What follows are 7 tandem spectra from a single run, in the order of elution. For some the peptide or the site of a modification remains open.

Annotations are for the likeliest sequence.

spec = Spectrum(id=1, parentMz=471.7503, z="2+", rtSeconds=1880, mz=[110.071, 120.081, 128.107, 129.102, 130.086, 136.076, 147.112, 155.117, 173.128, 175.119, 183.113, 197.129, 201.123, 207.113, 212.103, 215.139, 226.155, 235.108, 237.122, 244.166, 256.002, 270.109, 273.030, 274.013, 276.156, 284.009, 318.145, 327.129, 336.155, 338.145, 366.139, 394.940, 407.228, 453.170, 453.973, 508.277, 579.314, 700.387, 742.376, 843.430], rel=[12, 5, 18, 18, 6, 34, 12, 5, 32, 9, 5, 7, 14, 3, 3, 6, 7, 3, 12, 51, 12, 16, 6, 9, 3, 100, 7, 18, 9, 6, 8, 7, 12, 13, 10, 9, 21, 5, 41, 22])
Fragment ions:
y2	244.166
y6	742.376
Imm-Y	136.076
a2	173.128
y7	843.430
y5	579.314
y1-H2O	129.102
b2	201.123
y1	147.112
y3	407.228
internal TYA	336.155
y4	508.277
y2-H2O	226.155
internal TYA-H2O	318.145
y1-NH3	130.086
b2-H2O	183.113
internal YA	235.108
internal YA-CO	207.113
Rank 1: VTYATYPK
P(correct): 99%
Modified residues: none
Formula: C45H67N9O13
Bond coverage: 7 of 7

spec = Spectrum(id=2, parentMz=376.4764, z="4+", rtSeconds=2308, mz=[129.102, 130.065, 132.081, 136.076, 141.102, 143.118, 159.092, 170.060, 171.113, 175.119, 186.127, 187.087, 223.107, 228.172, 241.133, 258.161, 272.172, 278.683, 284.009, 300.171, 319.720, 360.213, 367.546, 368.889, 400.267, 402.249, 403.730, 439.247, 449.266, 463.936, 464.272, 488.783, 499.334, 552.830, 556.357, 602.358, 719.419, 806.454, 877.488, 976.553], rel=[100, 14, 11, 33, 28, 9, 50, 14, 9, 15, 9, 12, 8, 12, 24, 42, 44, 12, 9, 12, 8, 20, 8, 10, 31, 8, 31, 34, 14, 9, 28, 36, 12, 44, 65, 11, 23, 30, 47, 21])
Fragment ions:
a1	129.102
y5	556.357
y8	877.488
y10++	552.830
y2	272.172
y9++	488.783
y8++	439.247
Imm-Y	136.076
y3	400.267
y7++	403.730
y7	806.454
y6	719.419
y9	976.553
y6++	360.213
y1	175.119
y5++	278.683
internal KV	228.172
y4	499.334
y10+++	368.889
internal VA	171.113
internal VA-CO	143.118
Rank 1: [Carbamyl]-LIEKVASYGVKPR
P(correct): 90%
Modified residues: carbamylation on the N-terminus
Formula: C68H115N19O19
Bond coverage: 10 of 12

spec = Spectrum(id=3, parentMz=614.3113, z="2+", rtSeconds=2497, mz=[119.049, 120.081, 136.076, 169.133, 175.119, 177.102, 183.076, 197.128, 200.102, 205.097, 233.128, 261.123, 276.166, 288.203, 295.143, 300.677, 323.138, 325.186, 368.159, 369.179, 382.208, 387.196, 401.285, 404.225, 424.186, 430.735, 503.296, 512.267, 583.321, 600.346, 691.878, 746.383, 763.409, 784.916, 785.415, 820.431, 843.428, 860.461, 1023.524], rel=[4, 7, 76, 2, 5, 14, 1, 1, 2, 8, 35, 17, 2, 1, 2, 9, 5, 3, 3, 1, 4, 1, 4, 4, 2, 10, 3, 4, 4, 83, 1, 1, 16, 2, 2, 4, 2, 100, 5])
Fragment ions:
y7	860.461
y5	600.346
Imm-Y	136.076
internal YP-CO	233.128
internal YP	261.123
y6	763.409
a2	177.102
y7++	430.735
y5++	300.677
b2	205.097
Imm-F	120.081
y1	175.119
y8	1023.524
y8++	512.267
y5-NH3	583.321
y3	404.225
y6++	382.208
y4	503.296
internal PVQ	325.186
b3	368.159
y7-NH3	843.428
internal PV-CO	169.133
y2	276.166
internal YPY	424.186
internal PV	197.128
y6-NH3	746.383
y3-NH3	387.196
Rank 1: GFYPYPVQTR
P(correct): 99%
Modified residues: none
Formula: C59H82N14O15
Bond coverage: 8 of 9

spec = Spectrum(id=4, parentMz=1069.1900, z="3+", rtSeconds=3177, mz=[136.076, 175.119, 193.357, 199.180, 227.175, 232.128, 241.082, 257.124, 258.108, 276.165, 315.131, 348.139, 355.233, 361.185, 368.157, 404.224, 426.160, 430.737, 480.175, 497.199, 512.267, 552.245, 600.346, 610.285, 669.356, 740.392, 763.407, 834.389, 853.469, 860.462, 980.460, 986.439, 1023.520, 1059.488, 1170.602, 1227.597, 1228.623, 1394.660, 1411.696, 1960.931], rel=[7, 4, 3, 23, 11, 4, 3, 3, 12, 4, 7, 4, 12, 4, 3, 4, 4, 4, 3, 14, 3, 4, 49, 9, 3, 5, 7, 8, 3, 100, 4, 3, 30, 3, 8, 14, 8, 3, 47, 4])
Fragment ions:
y7	860.462
y5	600.346
y12	1411.696
y8	1023.520
internal LL-CO	199.180
y10	1227.597
internal QE	258.108
internal LLQ	355.233
internal LL	227.175
y9	1170.602
Imm-Y	136.076
y6	763.407
internal QEG	315.131
y7++	430.737
y3	404.224
y2	276.165
internal PSGFY	552.245
b17-H2O	1960.931
y1	175.119
internal GFY	368.157
internal GQA	257.124
y12-NH3	1394.660
y8++	512.267
Rank 1: SFRLLQEGQALEYVC[Carbamidomethyl]PSGFYPYPVQTR
P(correct): 90%
Modified residues: carbamidomethylation on C15
Formula: C147H217N37O42S
Bond coverage: 10 of 26

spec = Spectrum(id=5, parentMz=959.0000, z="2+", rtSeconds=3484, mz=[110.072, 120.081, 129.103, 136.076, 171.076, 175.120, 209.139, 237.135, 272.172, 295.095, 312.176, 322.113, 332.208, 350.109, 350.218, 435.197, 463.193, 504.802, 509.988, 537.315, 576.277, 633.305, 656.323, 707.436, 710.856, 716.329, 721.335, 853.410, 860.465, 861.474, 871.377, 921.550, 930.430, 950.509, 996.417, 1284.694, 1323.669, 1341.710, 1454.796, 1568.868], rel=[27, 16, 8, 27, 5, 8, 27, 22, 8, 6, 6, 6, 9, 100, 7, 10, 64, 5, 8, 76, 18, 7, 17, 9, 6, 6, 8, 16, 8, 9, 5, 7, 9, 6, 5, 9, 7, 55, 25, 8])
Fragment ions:
b12	1284.694
y7	860.465
y1	175.120
prec-NH3++	950.509
Rank 1: [Carbamyl]-GSDC[Carbamidomethyl]LGVLLVARQSSRR
P(correct): 60%
Other contenders: SSPELEDTATSSKRRPR, 15%

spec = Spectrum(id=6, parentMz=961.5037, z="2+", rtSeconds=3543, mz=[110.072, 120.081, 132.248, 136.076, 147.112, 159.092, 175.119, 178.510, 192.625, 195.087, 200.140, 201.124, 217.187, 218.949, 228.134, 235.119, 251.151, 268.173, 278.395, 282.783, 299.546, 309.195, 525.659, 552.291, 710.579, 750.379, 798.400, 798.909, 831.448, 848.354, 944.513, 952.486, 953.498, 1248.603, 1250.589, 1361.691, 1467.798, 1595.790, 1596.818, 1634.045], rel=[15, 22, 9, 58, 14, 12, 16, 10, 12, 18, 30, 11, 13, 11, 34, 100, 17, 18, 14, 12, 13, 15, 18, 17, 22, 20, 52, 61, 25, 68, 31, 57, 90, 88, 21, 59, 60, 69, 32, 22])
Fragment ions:
y10	1248.603
y13	1595.790
y13++ isotope	798.909
y11	1361.691
prec-H2O++	952.486
y13++	798.400
b2	228.134
a2	200.140
b13-H2O++	750.379
y1	175.119
Imm-H	110.072
b3-H2O	309.195
Imm-W	159.092
Rank 1: QVVPHITDAIQEWVMR
P(correct): 90%
Modified residues: none
Formula: C86H136N24O24S
Bond coverage: 5 of 15

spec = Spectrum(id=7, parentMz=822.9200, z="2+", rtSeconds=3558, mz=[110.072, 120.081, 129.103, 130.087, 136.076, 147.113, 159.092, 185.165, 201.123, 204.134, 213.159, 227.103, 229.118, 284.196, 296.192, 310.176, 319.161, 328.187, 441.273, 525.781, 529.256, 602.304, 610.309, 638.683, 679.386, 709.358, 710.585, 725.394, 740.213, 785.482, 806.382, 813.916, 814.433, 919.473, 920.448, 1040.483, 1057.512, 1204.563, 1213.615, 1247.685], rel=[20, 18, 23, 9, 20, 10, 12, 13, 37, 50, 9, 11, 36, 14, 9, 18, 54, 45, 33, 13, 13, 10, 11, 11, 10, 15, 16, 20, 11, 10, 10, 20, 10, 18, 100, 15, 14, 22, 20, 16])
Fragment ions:
y8	920.448
y3	319.161
y2	204.134
b3	328.187
a2	201.123
b2	229.118
b4	441.273
y1-H2O	129.103
y10	1204.563
prec-H2O++	813.916
b6	725.394
b10	1213.615
Imm-Y	136.076
Imm-H	110.072
b3-H2O	310.176
b8-NH3	919.473
Imm-F	120.081
y9-NH3	1040.483
y6	709.358
y9	1057.512
y9++	529.256
internal VL-CO	185.165
y7-NH3	806.382
y1	147.113
internal VL	213.159
y1-NH3	130.087
Rank 1: EVVLFHPNYNIN[Deamidated]GK
P(correct): 99%
Modified residues: deamidation on N12
Formula: C76H113N19O22
Bond coverage: 10 of 13

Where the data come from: Sample: Homo sapiens. Fragmentation type: HCD.